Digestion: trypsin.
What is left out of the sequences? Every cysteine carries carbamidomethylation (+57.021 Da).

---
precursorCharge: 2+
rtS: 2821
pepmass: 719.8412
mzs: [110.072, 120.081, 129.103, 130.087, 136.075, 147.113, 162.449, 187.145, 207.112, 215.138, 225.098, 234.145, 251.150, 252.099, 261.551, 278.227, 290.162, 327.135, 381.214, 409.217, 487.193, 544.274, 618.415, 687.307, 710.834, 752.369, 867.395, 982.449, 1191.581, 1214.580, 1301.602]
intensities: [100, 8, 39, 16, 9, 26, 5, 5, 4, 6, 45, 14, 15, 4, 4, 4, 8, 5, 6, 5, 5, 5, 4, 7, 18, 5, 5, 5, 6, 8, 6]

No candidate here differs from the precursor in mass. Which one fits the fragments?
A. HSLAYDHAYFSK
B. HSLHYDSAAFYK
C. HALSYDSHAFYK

Pick A, HSLAYDHAYFSK.

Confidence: 99%
Fragment annotation: {"110.072": "imm(H)", "120.081": "imm(F)", "129.103": "y1-H2O", "130.087": "y1-NH3", "136.075": "imm(Y)", "147.113": "y1", "225.098": "b2", "234.145": "y2", "381.214": "y3", "409.217": "b4", "487.193": "internal-AYDH", "544.274": "y4", "687.307": "b6", "710.834": "prec-H2O²⁺", "752.369": "y6", "867.395": "y7", "1214.580": "y10", "1301.602": "y11"}